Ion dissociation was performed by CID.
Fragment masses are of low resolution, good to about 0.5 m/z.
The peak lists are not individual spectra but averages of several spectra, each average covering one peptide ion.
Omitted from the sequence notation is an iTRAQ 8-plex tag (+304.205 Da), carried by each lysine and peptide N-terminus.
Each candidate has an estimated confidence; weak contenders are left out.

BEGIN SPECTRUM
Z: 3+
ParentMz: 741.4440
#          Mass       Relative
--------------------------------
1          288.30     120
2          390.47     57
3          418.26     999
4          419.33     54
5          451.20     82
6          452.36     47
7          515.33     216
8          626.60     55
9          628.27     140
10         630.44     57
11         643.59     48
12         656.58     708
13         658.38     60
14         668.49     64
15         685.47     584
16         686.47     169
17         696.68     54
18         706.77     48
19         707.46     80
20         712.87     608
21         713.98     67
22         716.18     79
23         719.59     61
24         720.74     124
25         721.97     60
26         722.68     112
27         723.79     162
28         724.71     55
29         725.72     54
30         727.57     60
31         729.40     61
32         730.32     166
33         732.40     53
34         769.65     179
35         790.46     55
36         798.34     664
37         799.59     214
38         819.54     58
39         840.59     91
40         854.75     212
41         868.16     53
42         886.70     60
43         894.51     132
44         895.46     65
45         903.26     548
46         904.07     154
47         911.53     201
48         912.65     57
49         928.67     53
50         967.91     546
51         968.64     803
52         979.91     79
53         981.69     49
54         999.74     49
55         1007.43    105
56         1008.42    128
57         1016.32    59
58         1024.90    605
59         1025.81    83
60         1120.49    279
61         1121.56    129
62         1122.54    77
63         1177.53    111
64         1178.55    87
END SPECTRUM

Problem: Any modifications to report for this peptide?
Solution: Nope.

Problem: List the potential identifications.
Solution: IPQSPQENLILGLNLLR - very strong, 99%

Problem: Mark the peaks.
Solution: 288.30 = y2, 418.26 = b1, 419.33 = b1 isotope, 515.33 = y4 or b2, 628.27 = y5, 656.58 = b9++, 685.47 = y6, 686.47 = y6 isotope, 712.87 = b10++, 730.32 = b4, 769.65 = b11++, 790.46 = y14++, 798.34 = y7, 854.75 = y15++ or b13++, 903.26 = y16++, 911.53 = y8 or b14++, 967.91 = b15++, 1024.90 = b16++ or y9

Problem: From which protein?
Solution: 26S proteasome non-ATPase regulatory subunit 8 homolog A (RPN12A, Q9SGW3), residues 99 to 115.

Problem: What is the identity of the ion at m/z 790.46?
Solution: m/z 790.46 is labelled y14++, which refers to the last 14 residues (SPQENLILGLNLLR), charge 2+.